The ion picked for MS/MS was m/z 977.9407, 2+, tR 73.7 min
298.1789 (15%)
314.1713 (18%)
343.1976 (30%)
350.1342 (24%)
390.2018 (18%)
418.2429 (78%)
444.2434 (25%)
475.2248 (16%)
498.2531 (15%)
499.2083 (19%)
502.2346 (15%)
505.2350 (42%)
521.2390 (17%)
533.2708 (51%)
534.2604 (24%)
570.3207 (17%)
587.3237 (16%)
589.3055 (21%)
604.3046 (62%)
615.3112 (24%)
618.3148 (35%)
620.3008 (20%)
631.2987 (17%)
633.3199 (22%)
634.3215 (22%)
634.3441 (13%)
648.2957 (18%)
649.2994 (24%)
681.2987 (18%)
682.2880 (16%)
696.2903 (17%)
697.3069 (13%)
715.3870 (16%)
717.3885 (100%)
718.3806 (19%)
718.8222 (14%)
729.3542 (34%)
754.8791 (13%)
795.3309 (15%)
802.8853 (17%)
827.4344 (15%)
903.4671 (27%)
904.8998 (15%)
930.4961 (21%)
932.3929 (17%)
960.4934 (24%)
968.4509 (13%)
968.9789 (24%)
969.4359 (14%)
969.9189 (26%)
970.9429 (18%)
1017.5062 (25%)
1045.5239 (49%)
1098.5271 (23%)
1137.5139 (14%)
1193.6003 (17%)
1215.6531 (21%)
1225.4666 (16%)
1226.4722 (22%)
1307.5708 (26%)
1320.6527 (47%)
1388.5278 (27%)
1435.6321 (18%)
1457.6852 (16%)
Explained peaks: 717.3885 (y_7), 418.2429 (y_4), 604.3046 (y_6), 533.2708 (y_5), 903.4671 (y_8), 1017.5062 (y_10), 649.2994 (b_6 M+1), 960.4934 (y_9), 620.3008 (a_6), 648.2957 (b_6), 502.2346 (b_5-H2O), 968.4509 (prec-H2O++)
Peptide: FSGLDQC[Propionamide]DGGWLADGSVR with an M+1 precursor
Chance of being right: 20%
Other contenders: FSGLDQ[Deamidated]C[Propionamide]DGGWLADGSVR, probability 20%

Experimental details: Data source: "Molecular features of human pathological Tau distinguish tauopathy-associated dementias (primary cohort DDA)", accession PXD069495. Source organism: Homo sapiens. Experimental condition: material: cerebral cortex; clinical group: chronic traumatic encephalopathy; extract: sarkosyl-insoluble fraction. Protease: trypsin. MS/MS acquired on timsTOF Pro.